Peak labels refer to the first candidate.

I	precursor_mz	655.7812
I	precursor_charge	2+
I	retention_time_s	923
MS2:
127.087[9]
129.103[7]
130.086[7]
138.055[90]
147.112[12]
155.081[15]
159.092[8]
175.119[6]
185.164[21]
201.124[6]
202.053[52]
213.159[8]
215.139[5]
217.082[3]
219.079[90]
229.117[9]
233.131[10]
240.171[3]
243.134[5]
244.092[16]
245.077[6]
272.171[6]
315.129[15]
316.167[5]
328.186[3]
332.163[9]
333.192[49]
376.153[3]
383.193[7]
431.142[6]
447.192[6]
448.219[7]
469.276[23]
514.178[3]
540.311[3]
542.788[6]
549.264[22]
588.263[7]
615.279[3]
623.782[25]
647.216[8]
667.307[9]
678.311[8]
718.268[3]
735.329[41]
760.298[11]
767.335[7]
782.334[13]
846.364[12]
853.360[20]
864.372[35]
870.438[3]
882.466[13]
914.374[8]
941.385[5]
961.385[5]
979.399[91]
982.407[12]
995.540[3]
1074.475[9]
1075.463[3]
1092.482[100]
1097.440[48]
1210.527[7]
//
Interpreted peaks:
129.103  y1-H2O+
130.086  y1-NH3+
147.112  y1+
155.081  b2-CH4SO+
159.092  imm. W
201.124  internal-ID-CO
217.082  internal-TD
219.079  b2+
229.117  internal-ID
245.077  internal-DE
316.167  y2-NH3+
332.163  b3+
333.192  y2+
376.153  internal-M(+15.99)ID
383.193  b4-CH4SO+
431.142  internal-DEGE
447.192  b4+
448.219  y3+
549.264  y4+
623.782  precursor-CH4SO++
678.311  y5+
735.329  y6+
846.364  y7-H2O+
864.372  y7+
914.374  b9-CH4SO+
961.385  y8-H2O+
979.399  y8+
1074.475  y9-H2O+
1075.463  y9-NH3+
1092.482  y9+
Matches:
1) AM(+15.99)IDEGETDWK (confidence 99%)
Modified residues: oxidation on M2
Error: -1.4 ppm
Protein match: Inorganic pyrophosphatase (PPA1, Q15181)
Organism: Homo sapiens
Precursor neutral mass: 1309.548 Da

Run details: Biological source: Homo sapiens. MS2 fragmentation method: HCD.